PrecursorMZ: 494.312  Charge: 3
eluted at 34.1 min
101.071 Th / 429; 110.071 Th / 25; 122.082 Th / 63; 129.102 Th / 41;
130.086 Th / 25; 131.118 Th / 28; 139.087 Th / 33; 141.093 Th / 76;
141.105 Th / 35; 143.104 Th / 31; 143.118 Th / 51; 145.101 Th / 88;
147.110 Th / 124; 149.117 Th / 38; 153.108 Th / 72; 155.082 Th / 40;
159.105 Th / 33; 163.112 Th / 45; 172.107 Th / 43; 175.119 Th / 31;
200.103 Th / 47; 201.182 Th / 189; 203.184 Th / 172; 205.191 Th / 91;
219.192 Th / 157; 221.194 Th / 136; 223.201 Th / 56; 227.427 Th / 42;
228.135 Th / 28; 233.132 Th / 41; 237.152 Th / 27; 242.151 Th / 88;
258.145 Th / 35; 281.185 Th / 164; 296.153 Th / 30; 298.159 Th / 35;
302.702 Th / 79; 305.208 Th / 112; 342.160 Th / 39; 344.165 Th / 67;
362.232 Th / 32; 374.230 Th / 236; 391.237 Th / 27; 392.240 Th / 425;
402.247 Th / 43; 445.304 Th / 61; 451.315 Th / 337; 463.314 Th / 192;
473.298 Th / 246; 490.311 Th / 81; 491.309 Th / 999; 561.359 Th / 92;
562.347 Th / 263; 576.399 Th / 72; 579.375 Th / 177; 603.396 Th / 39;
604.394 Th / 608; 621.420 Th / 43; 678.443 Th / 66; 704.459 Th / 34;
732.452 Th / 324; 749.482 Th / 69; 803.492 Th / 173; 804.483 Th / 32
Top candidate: [iTRAQ8plex]-SVLQAVQK[iTRAQ8plex], probability 80%; alternatively [iTRAQ8plex]-SVIQAVQK[iTRAQ8plex], probability 20%
Ion assignments under the best match:
101.071 Th / 429 <immonium Q>; 110.071 Th / 25 <?>; 122.082 Th / 63 <?>; 129.102 Th / 41 <?>;
130.086 Th / 25 <?>; 131.118 Th / 28 <?>; 139.087 Th / 33 <?>; 141.093 Th / 76 <?>;
141.105 Th / 35 <?>; 143.104 Th / 31 <?>; 143.118 Th / 51 <?>; 145.101 Th / 88 <?>;
147.110 Th / 124 <?>; 149.117 Th / 38 <?>; 153.108 Th / 72 <?>; 155.082 Th / 40 <?>;
159.105 Th / 33 <?>; 163.112 Th / 45 <?>; 172.107 Th / 43 <internal QA-CO>; 175.119 Th / 31 <?>;
200.103 Th / 47 <internal QA>; 201.182 Th / 189 <?>; 203.184 Th / 172 <?>; 205.191 Th / 91 <?>;
219.192 Th / 157 <?>; 221.194 Th / 136 <?>; 223.201 Th / 56 <?>; 227.427 Th / 42 <?>;
228.135 Th / 28 <internal VQ>; 233.132 Th / 41 <?>; 237.152 Th / 27 <?>; 242.151 Th / 88 <internal LQ>;
258.145 Th / 35 <?>; 281.185 Th / 164 <?>; 296.153 Th / 30 <?>; 298.159 Th / 35 <?>;
302.702 Th / 79 <?>; 305.208 Th / 112 <?>; 342.160 Th / 39 <?>; 344.165 Th / 67 <?>;
362.232 Th / 32 <?>; 374.230 Th / 236 <?>; 391.237 Th / 27 <?>; 392.240 Th / 425 <b1>;
402.247 Th / 43 <?>; 445.304 Th / 61 <?>; 451.315 Th / 337 <y1>; 463.314 Th / 192 <a2>;
473.298 Th / 246 <b2-H2O>; 490.311 Th / 81 <?>; 491.309 Th / 999 <b2>; 561.359 Th / 92 <y2-H2O>;
562.347 Th / 263 <y2-NH3>; 576.399 Th / 72 <a3>; 579.375 Th / 177 <y2>; 603.396 Th / 39 <?>;
604.394 Th / 608 <b3>; 621.420 Th / 43 <?>; 678.443 Th / 66 <y3>; 704.459 Th / 34 <a4>;
732.452 Th / 324 <b4>; 749.482 Th / 69 <y4>; 803.492 Th / 173 <b5>; 804.483 Th / 32 <?>

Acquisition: The sample analysed here came from Capra hircus. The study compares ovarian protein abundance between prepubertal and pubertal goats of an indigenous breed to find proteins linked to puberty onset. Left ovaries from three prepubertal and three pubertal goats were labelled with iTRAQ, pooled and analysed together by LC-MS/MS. Experimental condition: strain: Anhui white goat; material: ovary; itraq mix: prepubertal and pubertal ovaries. Protease: trypsin. Data acquired on Q Exactive HF.